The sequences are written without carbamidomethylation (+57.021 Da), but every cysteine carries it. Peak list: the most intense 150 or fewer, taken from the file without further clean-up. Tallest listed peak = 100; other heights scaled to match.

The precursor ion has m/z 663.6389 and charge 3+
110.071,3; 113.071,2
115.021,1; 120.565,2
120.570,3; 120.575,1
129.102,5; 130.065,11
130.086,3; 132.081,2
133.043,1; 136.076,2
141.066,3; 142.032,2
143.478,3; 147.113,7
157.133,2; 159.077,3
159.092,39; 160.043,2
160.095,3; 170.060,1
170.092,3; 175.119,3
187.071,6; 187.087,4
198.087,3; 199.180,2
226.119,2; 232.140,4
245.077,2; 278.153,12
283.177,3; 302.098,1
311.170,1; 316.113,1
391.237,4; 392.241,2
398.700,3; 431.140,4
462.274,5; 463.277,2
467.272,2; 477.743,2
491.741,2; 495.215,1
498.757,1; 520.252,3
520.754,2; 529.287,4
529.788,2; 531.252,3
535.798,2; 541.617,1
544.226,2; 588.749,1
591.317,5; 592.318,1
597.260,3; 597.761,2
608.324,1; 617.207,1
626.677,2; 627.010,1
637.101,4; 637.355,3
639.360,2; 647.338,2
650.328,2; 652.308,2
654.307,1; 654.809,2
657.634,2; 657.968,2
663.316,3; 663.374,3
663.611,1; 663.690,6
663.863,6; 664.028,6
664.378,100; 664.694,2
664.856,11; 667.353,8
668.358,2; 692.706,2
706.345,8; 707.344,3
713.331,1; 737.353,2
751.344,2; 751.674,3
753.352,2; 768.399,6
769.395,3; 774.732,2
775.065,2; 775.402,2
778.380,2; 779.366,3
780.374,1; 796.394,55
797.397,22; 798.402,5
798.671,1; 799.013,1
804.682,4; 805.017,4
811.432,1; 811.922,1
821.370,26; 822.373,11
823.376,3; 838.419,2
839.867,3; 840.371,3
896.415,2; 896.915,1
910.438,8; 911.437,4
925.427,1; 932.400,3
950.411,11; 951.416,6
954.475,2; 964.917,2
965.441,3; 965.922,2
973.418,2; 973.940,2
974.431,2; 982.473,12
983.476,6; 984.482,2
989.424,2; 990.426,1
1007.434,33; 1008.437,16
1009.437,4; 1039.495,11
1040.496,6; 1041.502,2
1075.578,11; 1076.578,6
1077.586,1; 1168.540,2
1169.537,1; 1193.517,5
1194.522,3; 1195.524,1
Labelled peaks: y1 +K at 147.113; y2 +M at 278.153; y3 +I at 391.237; y4 +A at 462.274; y5 +E at 591.317; y6 +D at 706.345; y7 +D at 821.370; y8 +E at 950.411; y9 +G at 1007.434; y10 +W at 1193.517; y10++ at 597.260; y14++ at 839.867; y15++ +I at 896.415; b1 +(+26.02)-N at 141.066; b2 +G at 198.087; b3 +I at 311.170; b4 +R at 467.272; b6 +AE at 667.353; b7 +E at 796.394; b7++ at 398.700; b8 +W at 982.473; b8++ at 491.741; b9 +G at 1039.495; b9++ at 520.252; b10 +E at 1168.540; y1-H2O at 129.102; y1-NH3 at 130.086; y8-H2O at 932.400; y9-H2O at 989.424; y9-H2O++ at 495.215; y10-NH3++ at 588.749; b6-NH3 at 650.328; b7-H2O at 778.380; b7-NH3 at 779.366; b8-NH3 at 965.441; a1 at 113.071; a2 at 170.092; a3 at 283.177; a6 at 639.360; a7 at 768.399; a8 at 954.475; precursor-H2O+++ at 657.634; precursor-NH3+++ at 657.968; int GE-CO at 159.077; int GE at 187.071; int ED at 245.077; int GED at 302.098; int DEA at 316.113; int DDEA at 431.140; imm W at 159.092; imm W M+1 at 160.095; y3 M+1 at 392.241; y4 M+1 at 463.277; b9++ M+1 at 520.754; y5 M+1 at 592.318; y10++ M+1 at 597.761; b6 M+1 at 668.358; y6 M+1 at 707.344; b7-NH3 M+1 at 780.374; b7 M+1 at 797.397; b7 M+2 at 798.402; y7 M+1 at 822.373; y7 M+2 at 823.376; y14++ M+1 at 840.371; y15++ M+1 at 896.915; y8 M+1 at 951.416; b8 M+1 at 983.476; b8 M+2 at 984.482; y9-H2O M+1 at 990.426; y9 M+1 at 1008.437; y9 M+2 at 1009.437; b9 M+1 at 1040.496; b9 M+2 at 1041.502; b10 M+1 at 1169.537; y10 M+1 at 1194.522; y10 M+2 at 1195.524
Peptide call: (+26.02)-NGIRAEEWGEDDEAIMK (0.85); or other (0.15)
Mods: an acetaldehyde adduct on the N-terminus; Error: +0.2 ppm; Explained intensity: 59%; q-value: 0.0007; Protein: Condensin complex subunit dpy-26 (dpy-26, G5EGE9); Location: 501-517

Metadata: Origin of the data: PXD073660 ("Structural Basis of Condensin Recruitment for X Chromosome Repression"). Source organism: Caenorhabditis elegans. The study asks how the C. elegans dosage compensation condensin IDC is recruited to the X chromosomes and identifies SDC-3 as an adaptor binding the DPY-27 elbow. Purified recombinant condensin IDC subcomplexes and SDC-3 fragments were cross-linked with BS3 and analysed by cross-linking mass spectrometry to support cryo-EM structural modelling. Sample conditions: treatment: BS3 cross-linking; dose: 0.5 mM BS3; extract: in-gel trypsin digest of cross-linked bands. Protease: trypsin. MS used: Orbitrap Ascend.